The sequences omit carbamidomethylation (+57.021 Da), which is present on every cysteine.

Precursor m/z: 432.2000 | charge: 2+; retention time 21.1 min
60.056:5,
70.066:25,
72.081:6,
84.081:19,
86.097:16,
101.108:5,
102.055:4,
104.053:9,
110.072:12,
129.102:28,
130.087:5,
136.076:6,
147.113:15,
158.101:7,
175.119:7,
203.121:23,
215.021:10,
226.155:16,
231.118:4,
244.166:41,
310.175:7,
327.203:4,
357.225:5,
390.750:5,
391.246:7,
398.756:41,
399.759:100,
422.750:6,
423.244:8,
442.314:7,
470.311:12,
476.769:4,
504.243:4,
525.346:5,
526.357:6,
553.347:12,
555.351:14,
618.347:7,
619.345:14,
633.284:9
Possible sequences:
#1 MVEEAER 90%
Modified residues: none | Molecular formula: C34H58N10O14S | Precursor error: -0.0 ppm | Bonds covered: 3 of 6 | Protein: Molecular chaperones HSP70/HSC70, HSP70 superfamily (HSP, D8LI58) | Residues: 569-575 | Organism: Ectocarpus siliculosus | Observed mass: 862.385 Da | Stretches of unproven order: M1-V2, E4-E6
Fragment ions: 72.081 (V immonium); 102.055 (E immonium); 104.053 (M immonium); 175.119 (y1); 203.121 (a2); 231.118 (b2); 504.243 (y4); 633.284 (y5)

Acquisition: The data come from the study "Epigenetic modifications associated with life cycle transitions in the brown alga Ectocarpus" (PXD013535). Sampled organism(s): Ectocarpus siliculosus. Sample conditions: strain: Ec32; material: histones from isolated nuclei; extract: acid-extracted histones, SDS-PAGE gel band, protease digest. The protease used was trypsin. Acquired on Q Exactive HF-X with HCD.